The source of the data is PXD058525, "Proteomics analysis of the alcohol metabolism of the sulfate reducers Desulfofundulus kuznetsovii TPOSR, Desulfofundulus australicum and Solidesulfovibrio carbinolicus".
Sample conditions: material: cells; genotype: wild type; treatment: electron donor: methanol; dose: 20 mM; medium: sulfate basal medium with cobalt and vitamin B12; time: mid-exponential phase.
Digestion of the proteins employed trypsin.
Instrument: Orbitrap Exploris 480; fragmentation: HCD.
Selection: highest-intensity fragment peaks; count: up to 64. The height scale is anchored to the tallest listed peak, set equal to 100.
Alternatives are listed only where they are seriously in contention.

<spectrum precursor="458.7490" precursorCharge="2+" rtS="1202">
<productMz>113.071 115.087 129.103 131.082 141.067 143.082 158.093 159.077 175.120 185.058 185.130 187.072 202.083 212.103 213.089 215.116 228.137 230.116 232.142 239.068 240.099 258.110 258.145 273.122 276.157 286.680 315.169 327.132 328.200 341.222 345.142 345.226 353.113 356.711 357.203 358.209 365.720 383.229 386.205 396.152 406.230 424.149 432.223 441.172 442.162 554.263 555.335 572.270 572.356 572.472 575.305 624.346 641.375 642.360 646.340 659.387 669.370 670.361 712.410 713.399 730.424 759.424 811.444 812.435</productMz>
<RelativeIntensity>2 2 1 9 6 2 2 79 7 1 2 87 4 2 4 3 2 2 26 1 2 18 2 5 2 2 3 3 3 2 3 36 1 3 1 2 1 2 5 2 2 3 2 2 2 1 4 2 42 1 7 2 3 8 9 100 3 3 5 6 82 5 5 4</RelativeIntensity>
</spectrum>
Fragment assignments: 175.120 -> y1, 232.142 -> y2, 345.226 -> y3, 572.356 -> y5, 286.680 -> y5++, 659.387 -> y6, 730.424 -> y7, 365.720 -> y7++, 187.072 -> b2, 258.110 -> b3, 345.142 -> b4, 572.270 -> b6, 158.093 -> y1-NH3, 215.116 -> y2-NH3, 328.200 -> y3-NH3, 641.375 -> y6-H2O, 642.360 -> y6-NH3, 712.410 -> y7-H2O, 713.399 -> y7-NH3, 356.711 -> y7-H2O++, 357.203 -> y7-NH3++, 240.099 -> b3-H2O, 327.132 -> b4-H2O, 441.172 -> b5-H2O, 442.162 -> b5-NH3, 554.263 -> b6-H2O, 159.077 -> a2, 230.116 -> a3, 115.087 -> internal-AA-CO, 143.082 -> internal-AA, 202.083 -> internal-SN, 228.137 -> internal-NL, 273.122 -> internal-ASN, 315.169 -> internal-SNL, 341.222 -> internal-NLI, 386.205 -> internal-ASNL
Peptide: DAASNLIGR, 0.99
PTMs: none; Monoisotopic mass: 915.4774 Da; Mass error: +6.6 ppm; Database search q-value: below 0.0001; Residues the ladder does not order: D1-A2, N5-L6